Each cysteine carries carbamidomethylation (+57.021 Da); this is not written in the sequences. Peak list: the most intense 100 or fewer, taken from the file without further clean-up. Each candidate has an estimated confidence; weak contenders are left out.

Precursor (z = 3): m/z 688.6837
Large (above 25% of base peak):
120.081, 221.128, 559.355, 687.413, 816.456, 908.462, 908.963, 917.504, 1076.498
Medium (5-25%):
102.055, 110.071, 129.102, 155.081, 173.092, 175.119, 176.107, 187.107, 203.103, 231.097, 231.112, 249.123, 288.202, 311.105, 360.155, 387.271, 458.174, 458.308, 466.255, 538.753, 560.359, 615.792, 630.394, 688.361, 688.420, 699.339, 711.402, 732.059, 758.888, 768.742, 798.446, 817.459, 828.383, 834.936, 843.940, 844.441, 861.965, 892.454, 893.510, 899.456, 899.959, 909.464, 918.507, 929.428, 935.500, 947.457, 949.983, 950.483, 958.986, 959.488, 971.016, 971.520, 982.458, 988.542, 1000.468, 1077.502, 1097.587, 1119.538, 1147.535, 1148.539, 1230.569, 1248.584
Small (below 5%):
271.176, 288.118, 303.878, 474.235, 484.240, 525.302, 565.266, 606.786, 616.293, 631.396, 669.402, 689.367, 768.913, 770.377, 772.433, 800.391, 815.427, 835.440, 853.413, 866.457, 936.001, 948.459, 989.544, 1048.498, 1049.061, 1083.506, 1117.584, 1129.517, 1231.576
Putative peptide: FTEGLRNEEATEGATAVLR
Chance of being right: 99%
Alternative assignments: none found
Chemical formula: C87H142N26O32 | Calculated mass: 2063.0283 Da | Precursor error: +0.4 ppm | Intensity explained: 66% | Backbone bonds with an ion: 15 of 18 | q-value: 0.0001 | Source protein: Obscurin (OBSCN, Q5VST9)
Explained peaks: 102.055: immonium E, 120.081: immonium F, 155.081: int(AT-H2O), 173.092: int(AT), 175.119: y1, 203.103: int(TE-CO), 221.128: a2, 231.097: int(TE), 231.112: b2-H2O, 249.123: b2, 271.176: y2-NH3, 288.118: int(TEG), 288.202: y2, 360.155: b3-H2O, 387.271: y3, 458.308: y4, 474.235: b8²⁺, 538.753: b9²⁺, 559.355: y5, 560.359: y5+i, 565.266: b10-H2O²⁺, 615.792: b11-H2O²⁺, 616.293: b11-H2O²⁺+i, 630.394: y6, 631.396: y6+i, 669.402: y7-H2O, 758.888: y14²⁺, 798.446: y8-H2O, 815.427: y15²⁺, 816.456: y8, 817.459: y8+i, 834.936: y16-H2O²⁺, 835.440: y16-H2O²⁺+i, 843.940: y16²⁺, 844.441: y16²⁺+i, 899.456: y17-H2O²⁺, 899.959: y17-H2O²⁺+i, 908.462: y17²⁺, 908.963: y17²⁺+i, 909.464: y17²⁺+2i, 917.504: y9, 918.507: y9+i, 947.457: b8, 948.459: b8+i, 949.983: y18-H2O²⁺, 950.483: y18-H2O²⁺+i, 958.986: y18²⁺, 959.488: y18²⁺+i, 988.542: y10, 989.544: y10+i, 1048.498: a9, 1076.498: b9, 1077.502: b9+i, 1117.584: y11, 1119.538: a10, 1129.517: b10-H2O, 1147.535: b10, 1148.539: b10+i, 1230.569: b11-H2O, 1231.576: b11-H2O+i, 1248.584: b11

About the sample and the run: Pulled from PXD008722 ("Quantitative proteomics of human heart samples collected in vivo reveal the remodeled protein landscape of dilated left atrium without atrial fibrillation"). The sample is from Homo sapiens. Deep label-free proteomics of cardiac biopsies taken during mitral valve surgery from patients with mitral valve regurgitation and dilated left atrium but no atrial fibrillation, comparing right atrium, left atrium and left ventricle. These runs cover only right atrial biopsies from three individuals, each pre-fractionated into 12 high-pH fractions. Peptides were produced with trypsin as the protease. MS/MS on Q Exactive, fragmentation by HCD.